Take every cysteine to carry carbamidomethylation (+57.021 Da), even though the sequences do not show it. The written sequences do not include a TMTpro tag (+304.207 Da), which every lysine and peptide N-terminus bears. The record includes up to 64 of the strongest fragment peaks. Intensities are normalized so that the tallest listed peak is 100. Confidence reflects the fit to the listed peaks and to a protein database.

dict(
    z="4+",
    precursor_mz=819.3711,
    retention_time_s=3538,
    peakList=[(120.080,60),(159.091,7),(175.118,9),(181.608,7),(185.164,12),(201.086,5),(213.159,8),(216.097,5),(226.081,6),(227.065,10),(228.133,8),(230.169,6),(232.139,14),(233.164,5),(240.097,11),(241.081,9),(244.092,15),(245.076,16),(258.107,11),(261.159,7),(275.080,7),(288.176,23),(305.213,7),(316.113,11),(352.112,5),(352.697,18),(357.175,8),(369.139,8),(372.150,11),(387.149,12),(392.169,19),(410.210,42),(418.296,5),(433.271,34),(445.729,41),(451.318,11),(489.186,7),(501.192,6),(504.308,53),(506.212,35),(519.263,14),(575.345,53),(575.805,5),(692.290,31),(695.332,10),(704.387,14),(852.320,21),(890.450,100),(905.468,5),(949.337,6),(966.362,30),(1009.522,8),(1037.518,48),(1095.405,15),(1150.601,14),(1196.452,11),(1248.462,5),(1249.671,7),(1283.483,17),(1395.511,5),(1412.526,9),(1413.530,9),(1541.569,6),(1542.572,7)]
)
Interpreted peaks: [(120.080, "immonium F"), (159.091, "immonium W"), (175.118, "y1"), (185.164, "int. LV-CO"), (201.086, "int. AE"), (213.159, "int. LV"), (216.097, "int. NE-CO"), (226.081, "int. NE-H2O"), (227.065, "int. ED-H2O"), (228.133, "int. IN"), (232.139, "y2"), (233.164, "int. FL-CO"), (240.097, "int. EQ-H2O"), (244.092, "int. NE"), (245.076, "int. ED"), (258.107, "int. EQ"), (261.159, "int. FL"), (275.080, "int. NC"), (305.213, "whole tag"), (316.113, "int. AED"), (357.175, "int. INE"), (369.139, "int. EQE-H2O"), (372.150, "int. NEQ"), (387.149, "int. EQE"), (392.169, "y3"), (433.271, "b1"), (489.186, "y4-NH3"), (501.192, "int. NEQE"), (504.308, "b2"), (506.212, "y4"), (575.345, "b3"), (692.290, "y5"), (704.387, "b4"), (852.320, "y6"), (890.450, "b6"), (949.337, "y7-NH3"), (966.362, "y7"), (1009.522, "a7"), (1037.518, "b7"), (1095.405, "y8"), (1150.601, "b8"), (1196.452, "y9"), (1249.671, "b9"), (1283.483, "y10"), (1395.511, "y11-NH3"), (1412.526, "y11"), (1413.530, "y11 M+1"), (1541.569, "y12"), (1542.572, "y12 M+1")]
Putative peptide: QAAEDAFLVINEQEESTENCWNCGR
Conf.: 99%
PTMs: only the fixed ones; Chemical formula: C130[13C]7H209N37[15N]2O50S2; Theoretical neutral mass: 3273.4627 Da; Explained intensity: 80%; Backbone bonds with an ion: 20 of 24; Organism: Homo sapiens; Observed mass: 3273.455 Da

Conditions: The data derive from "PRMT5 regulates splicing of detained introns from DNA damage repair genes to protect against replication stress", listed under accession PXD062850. The sample is from Homo sapiens. Sample conditions: material: Merkel cell carcinoma cells. Protein cleavage by trypsin. Instrument: Orbitrap Eclipse; fragmentation: HCD.